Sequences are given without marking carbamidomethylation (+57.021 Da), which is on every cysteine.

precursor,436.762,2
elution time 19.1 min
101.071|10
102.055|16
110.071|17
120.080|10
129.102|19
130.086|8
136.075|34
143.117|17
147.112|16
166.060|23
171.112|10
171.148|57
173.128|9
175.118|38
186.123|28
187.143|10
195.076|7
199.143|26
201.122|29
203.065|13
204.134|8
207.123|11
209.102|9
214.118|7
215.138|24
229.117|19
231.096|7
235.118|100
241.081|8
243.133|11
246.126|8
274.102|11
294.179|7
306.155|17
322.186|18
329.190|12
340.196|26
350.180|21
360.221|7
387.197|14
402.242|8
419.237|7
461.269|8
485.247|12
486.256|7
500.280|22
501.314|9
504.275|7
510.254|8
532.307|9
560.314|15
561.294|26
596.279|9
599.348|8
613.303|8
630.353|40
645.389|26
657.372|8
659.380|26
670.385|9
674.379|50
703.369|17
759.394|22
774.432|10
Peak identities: 147.112 y1; 204.134 y2; 360.221 y4; 504.275 y6; 561.294 y7; 674.379 y8; 199.143 b2; 129.102 y1-H2O; 130.086 y1-NH3; 186.123 y2-H2O; 171.148 a2
Candidate: VVLGSGGVGK
ID confidence: confident
Other candidates: none close
Elemental formula: C38H69N11O12; Bond coverage: 6 of 9; Cleavage: one end was not made by the enzyme; Stretches of unproven order: S5-G6, G7-V8

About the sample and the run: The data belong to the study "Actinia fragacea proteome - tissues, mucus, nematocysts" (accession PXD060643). The sample was obtained from Actinia fragacea. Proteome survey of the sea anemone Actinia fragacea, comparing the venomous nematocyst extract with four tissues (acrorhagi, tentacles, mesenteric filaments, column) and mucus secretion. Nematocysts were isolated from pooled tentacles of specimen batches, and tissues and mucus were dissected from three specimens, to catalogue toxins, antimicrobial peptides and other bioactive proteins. The sample: extract: SDT buffer protein extract, trypsin digest. The digestion used trypsin. Peptides were fragmented with HCD and the spectra were recorded on Q Exactive HF.